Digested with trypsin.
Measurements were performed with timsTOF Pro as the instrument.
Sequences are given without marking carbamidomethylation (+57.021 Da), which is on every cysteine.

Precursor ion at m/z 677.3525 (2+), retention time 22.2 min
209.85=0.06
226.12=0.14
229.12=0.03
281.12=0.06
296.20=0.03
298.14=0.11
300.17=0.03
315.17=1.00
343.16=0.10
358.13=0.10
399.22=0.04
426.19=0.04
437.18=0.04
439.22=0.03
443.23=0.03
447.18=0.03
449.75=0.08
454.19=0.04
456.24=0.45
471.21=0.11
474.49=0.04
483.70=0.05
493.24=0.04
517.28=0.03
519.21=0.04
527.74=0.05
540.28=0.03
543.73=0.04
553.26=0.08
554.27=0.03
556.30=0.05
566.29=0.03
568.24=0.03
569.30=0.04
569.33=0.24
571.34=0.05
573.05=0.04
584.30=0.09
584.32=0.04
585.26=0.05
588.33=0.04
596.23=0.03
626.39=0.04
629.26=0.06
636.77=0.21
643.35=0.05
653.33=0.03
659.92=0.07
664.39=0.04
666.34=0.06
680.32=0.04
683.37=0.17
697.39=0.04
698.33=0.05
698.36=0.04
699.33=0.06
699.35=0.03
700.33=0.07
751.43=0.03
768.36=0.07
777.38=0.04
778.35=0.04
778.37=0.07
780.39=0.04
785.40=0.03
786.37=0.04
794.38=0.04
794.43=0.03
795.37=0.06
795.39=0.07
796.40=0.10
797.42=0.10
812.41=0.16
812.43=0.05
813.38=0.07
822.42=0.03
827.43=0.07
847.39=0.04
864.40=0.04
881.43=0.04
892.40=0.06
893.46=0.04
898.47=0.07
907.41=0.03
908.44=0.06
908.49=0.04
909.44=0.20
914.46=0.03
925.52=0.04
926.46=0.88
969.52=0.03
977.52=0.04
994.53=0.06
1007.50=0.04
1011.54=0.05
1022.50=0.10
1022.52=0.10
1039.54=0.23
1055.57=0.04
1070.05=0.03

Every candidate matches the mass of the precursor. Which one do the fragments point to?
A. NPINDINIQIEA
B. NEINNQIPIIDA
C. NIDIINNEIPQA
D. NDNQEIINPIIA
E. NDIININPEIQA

Selected: C, NIDIINNEIPQA. Matched b and y fragment ions: 1 for A, 2 for B, 10 for C, 0 for D and 6 for E.

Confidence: 0.99
Explained peaks: 315.17 y3, 926.46 b8, 456.24 b4, 569.33 b5, 1039.54 b9, 909.44 b8-NH3, 683.37 b6, 226.12 PQ internal, 298.14 y3-NH3, 1022.52 b9-NH3, 358.13 NNE internal, 343.16 b3, 797.42 b7, 898.47 y8, 768.36 y7-NH3, 908.44 b8-H2O, 994.53 y9-NH3, 666.34 b6-NH3, 1011.54 y9, 881.43 y8-NH3, 780.39 b7-NH3, 229.12 ID internal, 439.22 b4-NH3, 653.33 y6-H2O